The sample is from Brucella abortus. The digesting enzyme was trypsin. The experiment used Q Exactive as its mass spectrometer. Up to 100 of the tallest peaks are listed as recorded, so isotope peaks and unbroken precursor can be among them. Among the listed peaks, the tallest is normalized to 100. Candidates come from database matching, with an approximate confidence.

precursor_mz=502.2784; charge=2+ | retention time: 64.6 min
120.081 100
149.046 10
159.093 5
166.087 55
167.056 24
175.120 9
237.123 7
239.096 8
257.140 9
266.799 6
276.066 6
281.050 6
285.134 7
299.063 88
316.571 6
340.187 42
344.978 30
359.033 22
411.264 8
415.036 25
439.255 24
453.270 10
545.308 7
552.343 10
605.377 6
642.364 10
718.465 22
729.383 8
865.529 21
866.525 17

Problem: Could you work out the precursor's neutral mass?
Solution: 1002.542 Da. Working: subtract the proton mass 1.00728 from the m/z, then multiply by 2.

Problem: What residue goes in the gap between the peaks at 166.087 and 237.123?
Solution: Delta = 71.036; match: alanine (A) (residue mass 71.037).

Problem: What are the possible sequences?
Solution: IPELVSQAF
Certainty: firm

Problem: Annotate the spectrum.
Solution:
* 120.08 = immonium F
* 166.09 = y_1
* 340.19 = b_3
* 439.26 = int PELV
* 552.34 = b_5
* 453.27 = b_4
* 237.12 = y_2